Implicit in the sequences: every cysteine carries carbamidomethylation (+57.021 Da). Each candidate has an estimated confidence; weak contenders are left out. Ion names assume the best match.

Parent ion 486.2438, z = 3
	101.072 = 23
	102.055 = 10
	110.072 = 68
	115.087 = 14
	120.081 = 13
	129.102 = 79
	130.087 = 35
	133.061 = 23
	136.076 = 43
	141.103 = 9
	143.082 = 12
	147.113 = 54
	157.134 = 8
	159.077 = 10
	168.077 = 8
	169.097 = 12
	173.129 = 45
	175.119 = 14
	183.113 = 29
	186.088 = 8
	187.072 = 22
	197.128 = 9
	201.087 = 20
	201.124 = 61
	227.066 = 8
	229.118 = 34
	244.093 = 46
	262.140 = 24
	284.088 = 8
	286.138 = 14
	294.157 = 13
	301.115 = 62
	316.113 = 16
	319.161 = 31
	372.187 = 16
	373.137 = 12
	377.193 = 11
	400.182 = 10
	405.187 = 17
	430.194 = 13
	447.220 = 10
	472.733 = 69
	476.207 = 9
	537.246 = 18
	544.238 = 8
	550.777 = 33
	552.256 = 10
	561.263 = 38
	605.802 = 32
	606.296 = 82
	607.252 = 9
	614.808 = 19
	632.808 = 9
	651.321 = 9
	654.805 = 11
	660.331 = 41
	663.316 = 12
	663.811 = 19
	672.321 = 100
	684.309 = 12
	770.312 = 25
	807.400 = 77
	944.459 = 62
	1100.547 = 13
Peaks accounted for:
mz,ion
147.113,y1 +K
262.140,y2 +D
319.161,y3 +G
447.220,y4 +Q
561.263,y5 +N
660.331,y6 +V
807.400,y7 +F
944.459,y8 +H
472.733,y8++
1100.547,y10 +GV
550.777,y10++
614.808,y11++ +Q
672.321,y12++ +D
229.118,b2 +ID
129.102,y1-H2O
130.087,y1-NH3
430.194,y4-NH3
544.238,y5-NH3
605.802,y11-H2O++
606.296,y11-NH3++
663.316,y12-H2O++
663.811,y12-NH3++
201.124,a2
186.088,int. QG
244.093,int. DQ
294.157,int. GVH
301.115,int. DQG
400.182,int. DQGV
101.072,imm Q
110.072,imm H
120.081,imm F
Call: IDQGVHFVNQGDK, probability 0.99
Mass error: -0.7 ppm; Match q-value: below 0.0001; Protein match: DEAD/DEAH box helicase domain protein (Pden_1743, A1B2U6); Location: 285-297; Organism: Paracoccus denitrificans; Measured neutral mass: 1455.710 Da; Residues whose order the peaks leave open: G4-V5

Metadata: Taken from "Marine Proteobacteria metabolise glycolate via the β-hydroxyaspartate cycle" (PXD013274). Taxonomy: Paracoccus denitrificans PD1222. The sample: strain: PD1222; material: cells; time: mid-exponential phase; extract: SDS lysate, tryptic peptides (SP3). The enzyme used for digestion was trypsin. Instrument: Q Exactive.